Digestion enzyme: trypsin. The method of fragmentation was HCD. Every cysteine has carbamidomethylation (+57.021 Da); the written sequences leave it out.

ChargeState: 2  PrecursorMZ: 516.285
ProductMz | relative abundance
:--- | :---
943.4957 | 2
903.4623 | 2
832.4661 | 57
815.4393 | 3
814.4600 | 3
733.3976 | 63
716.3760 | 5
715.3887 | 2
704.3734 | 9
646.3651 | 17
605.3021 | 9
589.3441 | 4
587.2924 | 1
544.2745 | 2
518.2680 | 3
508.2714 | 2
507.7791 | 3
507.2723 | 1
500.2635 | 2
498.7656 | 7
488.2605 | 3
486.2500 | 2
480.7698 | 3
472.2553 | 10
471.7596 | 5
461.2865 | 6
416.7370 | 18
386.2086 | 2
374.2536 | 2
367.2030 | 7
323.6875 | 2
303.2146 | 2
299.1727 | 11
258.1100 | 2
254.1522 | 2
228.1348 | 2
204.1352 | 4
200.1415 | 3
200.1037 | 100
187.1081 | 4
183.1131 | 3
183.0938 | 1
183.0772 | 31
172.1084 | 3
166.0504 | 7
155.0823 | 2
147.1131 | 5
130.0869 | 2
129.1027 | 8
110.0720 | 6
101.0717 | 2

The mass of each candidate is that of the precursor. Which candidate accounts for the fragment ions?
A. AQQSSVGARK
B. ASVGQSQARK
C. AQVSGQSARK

(C)

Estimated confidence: firm
Labelled peaks: y1 at 147.1131, y2 at 303.2146, y3 at 374.2536, y4 at 461.2865, y5 at 589.3441, y6 at 646.3651, y6++ at 323.6875, y7 at 733.3976, y7++ at 367.2030, y8 at 832.4661, y8++ at 416.7370, y9++ at 480.7698, b2 at 200.1037, b3 at 299.1727, b4 at 386.2086, y1-H2O at 129.1027, y1-NH3 at 130.0869, y7-H2O at 715.3887, y7-NH3 at 716.3760, y8-H2O at 814.4600, y8-NH3 at 815.4393, y9-NH3 at 943.4957, y9-H2O++ at 471.7596, y9-NH3++ at 472.2553, b2-NH3 at 183.0772, a2 at 172.1084, internal VS at 187.1081, internal QV-CO at 200.1415, internal QV at 228.1348, imm Q at 101.0717